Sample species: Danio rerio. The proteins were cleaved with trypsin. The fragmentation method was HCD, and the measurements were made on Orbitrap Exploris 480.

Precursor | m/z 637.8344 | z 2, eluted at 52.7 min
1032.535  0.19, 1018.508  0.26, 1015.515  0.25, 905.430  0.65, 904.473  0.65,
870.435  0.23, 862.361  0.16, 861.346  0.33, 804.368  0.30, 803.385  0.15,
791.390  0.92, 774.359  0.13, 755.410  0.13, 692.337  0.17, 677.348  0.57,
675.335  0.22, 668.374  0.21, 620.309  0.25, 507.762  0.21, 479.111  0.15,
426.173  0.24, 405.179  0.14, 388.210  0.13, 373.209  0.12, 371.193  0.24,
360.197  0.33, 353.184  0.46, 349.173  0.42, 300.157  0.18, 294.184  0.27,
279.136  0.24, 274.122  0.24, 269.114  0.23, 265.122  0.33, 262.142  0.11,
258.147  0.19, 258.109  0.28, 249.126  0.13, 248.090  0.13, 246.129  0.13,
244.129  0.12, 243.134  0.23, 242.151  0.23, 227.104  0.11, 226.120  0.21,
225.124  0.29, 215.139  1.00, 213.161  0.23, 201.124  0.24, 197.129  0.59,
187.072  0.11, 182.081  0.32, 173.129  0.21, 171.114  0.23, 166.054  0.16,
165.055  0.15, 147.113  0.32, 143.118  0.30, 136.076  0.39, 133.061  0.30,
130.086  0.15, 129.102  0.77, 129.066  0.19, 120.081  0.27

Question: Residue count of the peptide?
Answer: Its length is 12 residues.

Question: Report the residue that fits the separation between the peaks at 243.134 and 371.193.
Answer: A residue mass of 128.059, that of glutamine (Q), matches the observed gap of 128.059.

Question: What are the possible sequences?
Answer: EIQLNGGTISDK
Certainty: firm

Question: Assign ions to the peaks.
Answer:
a(2)	215.139
y(8)	791.390
y(1)-H2O	129.102
y(9)	904.473
y(7)	677.348
b(3)-H2O	353.184
y(3)	349.173
y(1)	147.113
b(2)-H2O	225.124
y(10)-NH3	1015.515
b(3)	371.193
b(2)	243.134
y(10)-H2O 2+	507.762
y(10)	1032.535
y(1)-NH3	130.086
y(8)-NH3	774.359
y(2)-H2O	244.129
y(2)	262.142

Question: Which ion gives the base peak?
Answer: That's a(2) at m/z 215.139, in other words the first 2 residues (EI), charge 1+, minus CO.

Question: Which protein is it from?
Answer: Large ribosomal subunit protein uL3 (rpl3, Q6Q418), residues 182 to 193.